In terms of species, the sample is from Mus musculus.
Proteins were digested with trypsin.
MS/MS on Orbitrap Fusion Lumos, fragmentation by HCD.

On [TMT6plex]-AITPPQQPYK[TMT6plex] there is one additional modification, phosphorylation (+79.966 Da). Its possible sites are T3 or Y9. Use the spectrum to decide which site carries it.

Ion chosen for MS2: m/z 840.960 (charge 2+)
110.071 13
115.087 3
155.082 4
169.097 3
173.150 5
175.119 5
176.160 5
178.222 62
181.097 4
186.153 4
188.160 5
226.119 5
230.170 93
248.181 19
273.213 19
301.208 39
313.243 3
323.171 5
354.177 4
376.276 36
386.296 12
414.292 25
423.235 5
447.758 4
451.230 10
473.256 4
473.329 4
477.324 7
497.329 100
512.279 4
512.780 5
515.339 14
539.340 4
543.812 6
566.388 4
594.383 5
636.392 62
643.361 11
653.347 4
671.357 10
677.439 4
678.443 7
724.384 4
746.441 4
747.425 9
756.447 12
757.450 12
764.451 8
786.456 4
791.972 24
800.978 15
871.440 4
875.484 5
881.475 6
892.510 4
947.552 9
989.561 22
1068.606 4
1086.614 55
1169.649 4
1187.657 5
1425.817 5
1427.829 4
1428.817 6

The evidence from y3 at 636.392, y6 at 989.561 and y7 at 1086.614 fits T3 and not Y9. The answer is T3, corresponding to [TMT6plex]-AIT[Phospho]PPQQPYK[TMT6plex].

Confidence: near certain, 99%
Fragment assignments: 497.329 [b3-H3PO4], 230.170 [whole tag], 636.392 [y3], 1086.614 [y7], 301.208 [b1], 376.276 [y1], 414.292 [b2], 791.972 [prec-H3PO4++], 989.561 [y6], 273.213 [a1], 386.296 [a2], 451.230 [internal-PPQQ], 747.425 [y4-NH3], 947.552 [b7-H3PO4], 764.451 [y4], 543.812 [y7++], 594.383 [b4-H3PO4], 875.484 [y5-NH3], 226.119 [internal-PQ], 323.171 [internal-PPQ], 354.177 [internal-PQQ], 1169.649 [y8-H3PO4], 539.340 [y2], 892.510 [y5], 746.441 [y4-H2O]